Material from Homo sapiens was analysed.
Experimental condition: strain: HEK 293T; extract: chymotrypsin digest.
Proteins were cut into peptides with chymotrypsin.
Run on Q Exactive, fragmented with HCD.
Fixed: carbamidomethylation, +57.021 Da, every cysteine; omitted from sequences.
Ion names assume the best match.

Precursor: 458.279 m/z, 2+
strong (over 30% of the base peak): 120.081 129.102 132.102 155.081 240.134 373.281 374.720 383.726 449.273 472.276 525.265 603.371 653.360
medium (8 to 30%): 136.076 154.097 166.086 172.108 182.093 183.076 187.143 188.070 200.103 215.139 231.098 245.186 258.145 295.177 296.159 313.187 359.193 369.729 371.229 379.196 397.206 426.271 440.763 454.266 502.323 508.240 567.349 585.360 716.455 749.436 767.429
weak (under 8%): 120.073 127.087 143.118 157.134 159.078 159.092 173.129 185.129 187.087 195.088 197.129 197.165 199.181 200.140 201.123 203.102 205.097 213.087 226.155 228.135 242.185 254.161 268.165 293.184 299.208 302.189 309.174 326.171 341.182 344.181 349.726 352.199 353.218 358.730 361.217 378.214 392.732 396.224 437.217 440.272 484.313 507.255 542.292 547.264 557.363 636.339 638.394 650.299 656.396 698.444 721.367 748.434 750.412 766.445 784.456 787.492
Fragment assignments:
* 132.102 = y1
* 245.186 = y2
* 373.281 = y3
* 502.323 = y4
* 603.371 = y5
* 302.189 = y5^2+
* 716.455 = y6
* 358.730 = y6^2+
* 787.492 = y7
* 200.103 = b2
* 313.187 = b3
* 784.456 = b7
* 392.732 = b7^2+
* 484.313 = y4-H2O
* 585.360 = y5-H2O
* 293.184 = y5-H2O^2+
* 698.444 = y6-H2O
* 349.726 = y6-H2O^2+
* 182.093 = b2-H2O
* 183.076 = b2-NH3
* 295.177 = b3-H2O
* 296.159 = b3-NH3
* 396.224 = b4-H2O
* 397.206 = b4-NH3
* 525.265 = b5-H2O
* 653.360 = b6-H2O
* 766.445 = b7-H2O
* 767.429 = b7-NH3
* 383.726 = b7-H2O^2+
* 172.108 = a2
* 449.273 = prec-H2O^2+
* 157.134 = internal AL-CO
* 185.129 = internal AL
* 187.143 = internal LT-CO
* 197.129 = internal LT-H2O
* 203.102 = internal TE-CO
* 213.087 = internal TE-H2O
* 215.139 = internal LT
* 231.098 = internal TE
* 240.134 = internal EK-H2O
* 242.185 = internal KL
* 258.145 = internal EK
* 326.171 = internal LTE-H2O
* 341.182 = internal TEK-H2O
* 344.181 = internal LTE
* 353.218 = internal EKL-H2O
* 359.193 = internal TEK
* 371.229 = internal EKL
* 472.276 = internal LTEK
Ranked matches: {"QALTEKLL": "99%"}
PTMs: none | Formula: C41H74N10O13 | Calculated mass: 914.5437 Da | Explained intensity: 60% | Backbone bonds with an ion: 7 of 7 | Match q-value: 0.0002 | Species: Homo sapiens